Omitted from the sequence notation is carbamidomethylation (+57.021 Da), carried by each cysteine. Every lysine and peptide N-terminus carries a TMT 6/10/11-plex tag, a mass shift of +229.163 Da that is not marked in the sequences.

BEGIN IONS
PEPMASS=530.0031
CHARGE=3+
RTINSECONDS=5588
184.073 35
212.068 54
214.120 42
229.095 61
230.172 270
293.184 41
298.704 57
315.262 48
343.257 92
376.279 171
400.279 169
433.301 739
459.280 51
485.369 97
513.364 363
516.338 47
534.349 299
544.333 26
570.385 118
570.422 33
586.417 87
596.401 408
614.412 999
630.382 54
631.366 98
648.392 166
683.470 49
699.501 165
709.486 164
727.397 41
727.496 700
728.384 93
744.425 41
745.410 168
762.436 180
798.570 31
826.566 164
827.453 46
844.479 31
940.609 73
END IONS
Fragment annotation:
376.28	y1 +K
433.30	y2 +G
534.35	y3 +T
648.39	y4 +N
762.44	y5 +N
343.26	b1 +I
400.28	b2 +G
513.36	b3 +L
614.41	b4 +T
727.50	b5 +L
826.57	b6 +V
940.61	b7 +N
516.34	y3-H2O
630.38	y4-H2O
631.37	y4-NH3
744.43	y5-H2O
745.41	y5-NH3
844.48	y6-NH3
596.40	b4-H2O
709.49	b5-H2O
315.26	a1
485.37	a3
586.42	a4
699.50	a5
798.57	a6
214.12	int VN
229.10	int NN
230.17	cleaved tag
Peptide candidates: {"IGLTLVNNTGK": "confident"}
Modified residues: only the fixed ones
Bonds covered: 10 of 10
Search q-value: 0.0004
Protein's organism: Desulfitobacterium hafniense
Residues the ladder does not order: none

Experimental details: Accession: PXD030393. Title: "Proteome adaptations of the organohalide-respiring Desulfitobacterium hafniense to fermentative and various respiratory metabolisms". In terms of species, the sample is from Desulfitobacterium hafniense DCB-2. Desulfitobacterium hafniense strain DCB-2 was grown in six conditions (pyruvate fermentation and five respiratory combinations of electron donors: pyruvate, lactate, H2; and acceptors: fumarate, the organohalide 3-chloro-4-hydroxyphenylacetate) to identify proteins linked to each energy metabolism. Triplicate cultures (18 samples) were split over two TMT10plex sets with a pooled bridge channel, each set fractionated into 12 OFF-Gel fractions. Sample details: strain: DCB-2; material: cells; extract: OFF-Gel peptide fraction; fraction: 12. Digestion protease: trypsin. Mass spectrometer Orbitrap Fusion Lumos, fragmentation HCD.